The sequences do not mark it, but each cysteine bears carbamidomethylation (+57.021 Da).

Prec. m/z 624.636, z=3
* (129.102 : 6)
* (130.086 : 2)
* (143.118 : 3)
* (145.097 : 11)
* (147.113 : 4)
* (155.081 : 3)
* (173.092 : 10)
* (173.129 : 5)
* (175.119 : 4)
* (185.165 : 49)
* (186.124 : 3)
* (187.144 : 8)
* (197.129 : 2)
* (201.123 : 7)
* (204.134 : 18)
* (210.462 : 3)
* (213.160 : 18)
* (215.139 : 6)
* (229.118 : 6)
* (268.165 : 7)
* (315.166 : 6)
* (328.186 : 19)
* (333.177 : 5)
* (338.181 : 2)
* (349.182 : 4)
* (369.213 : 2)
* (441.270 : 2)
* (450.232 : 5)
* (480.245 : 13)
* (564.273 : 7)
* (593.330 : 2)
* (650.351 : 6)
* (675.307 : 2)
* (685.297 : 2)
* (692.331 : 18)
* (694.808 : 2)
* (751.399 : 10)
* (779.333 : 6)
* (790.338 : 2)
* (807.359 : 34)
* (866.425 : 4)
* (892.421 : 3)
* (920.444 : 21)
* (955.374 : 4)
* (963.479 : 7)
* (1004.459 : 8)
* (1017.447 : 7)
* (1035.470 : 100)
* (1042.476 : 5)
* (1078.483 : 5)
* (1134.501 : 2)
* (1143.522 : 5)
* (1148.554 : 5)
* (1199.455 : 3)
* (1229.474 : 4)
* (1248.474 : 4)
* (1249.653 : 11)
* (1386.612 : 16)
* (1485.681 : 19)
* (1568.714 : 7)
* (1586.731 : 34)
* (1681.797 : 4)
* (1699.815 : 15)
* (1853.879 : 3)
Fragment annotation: no ion series assigned
Suggested sequence: no reliable match
Neutral mass: 1870.886 Da

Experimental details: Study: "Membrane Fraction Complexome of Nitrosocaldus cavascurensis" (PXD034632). The sample was sourced from Candidatus Nitrosocaldus cavascurensis. Experimental condition: material: cell membrane fraction; medium: freshwater medium with 1 mM ammonium chloride and 1 mM pyruvate; setting: bioreactor batch culture at 68 °C, pH 7.0; extract: n-dodecyl-beta-D-maltoside solubilized membrane proteins, blue-native PAGE gel bands. Proteolysis: trypsin. Mass spectrometer used: Q Exactive HF. Multiply charged fragments may be listed at their singly charged m/z, since the data were charge-deconvoluted.